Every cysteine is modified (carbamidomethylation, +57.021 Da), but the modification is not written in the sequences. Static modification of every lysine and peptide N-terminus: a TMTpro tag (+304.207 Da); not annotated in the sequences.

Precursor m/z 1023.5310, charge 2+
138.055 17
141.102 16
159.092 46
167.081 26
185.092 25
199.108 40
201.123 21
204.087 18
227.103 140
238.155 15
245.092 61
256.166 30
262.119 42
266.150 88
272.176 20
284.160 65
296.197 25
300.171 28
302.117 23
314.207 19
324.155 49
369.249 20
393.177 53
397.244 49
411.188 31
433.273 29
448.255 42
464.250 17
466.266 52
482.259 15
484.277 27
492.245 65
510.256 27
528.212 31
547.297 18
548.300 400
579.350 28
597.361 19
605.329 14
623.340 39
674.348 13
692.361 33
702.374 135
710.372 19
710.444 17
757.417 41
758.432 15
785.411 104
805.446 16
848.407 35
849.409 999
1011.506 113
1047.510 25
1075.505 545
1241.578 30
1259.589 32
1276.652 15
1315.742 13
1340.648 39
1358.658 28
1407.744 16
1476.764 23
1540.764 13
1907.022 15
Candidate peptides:
1) GADPGM[Oxidation]PEPSVLSLLWG, firm, 99%
Theoretical neutral mass: 2045.0464 Da | Explained intensity: 82% | Bonds covered: 8 of 16 | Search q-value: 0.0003 | Organism: Rattus norvegicus | Measured neutral mass: 2045.047 Da
Peak identities: 159.092 imm. W, 167.081 int. PS-H2O, 185.092 int. PS, 199.108 int. PE-CO, 201.123 int. LS, 227.103 int. PE, 262.119 y2, 266.150 int. PSV-H2O, 272.176 int. LW-CO, 284.160 int. PSV, 296.197 int. LSL-H2O, 300.171 int. LW, 302.117 int. PGM[Oxidation], 314.207 int. LSL, 324.155 int. PEP, 397.244 int. PSVL, 411.188 int. PEPS, 433.273 b2, 484.277 int. PSVLS, 510.256 int. PEPSV, 528.212 int. PGM[Oxidation]PE, 548.300 b3, 597.361 int. PSVLSL, 623.340 int. PEPSVL, 702.374 b5, 785.411 b6-CH4SO, 849.409 b6, 1011.506 b8-CH4SO, 1047.510 a8, 1075.505 b8, 1241.578 b10-H2O, 1259.589 b10, 1340.648 b11-H2O, 1358.658 b11, 1407.744 b12-CH4SO, 1540.764 b13-H2O, 1907.022 b16-CH4SO

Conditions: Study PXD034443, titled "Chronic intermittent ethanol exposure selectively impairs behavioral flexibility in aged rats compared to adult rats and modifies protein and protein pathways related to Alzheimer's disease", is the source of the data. Species sampled: Rattus norvegicus. The proteins had been digested by trypsin. Measurements were performed with Q Exactive HF as the instrument.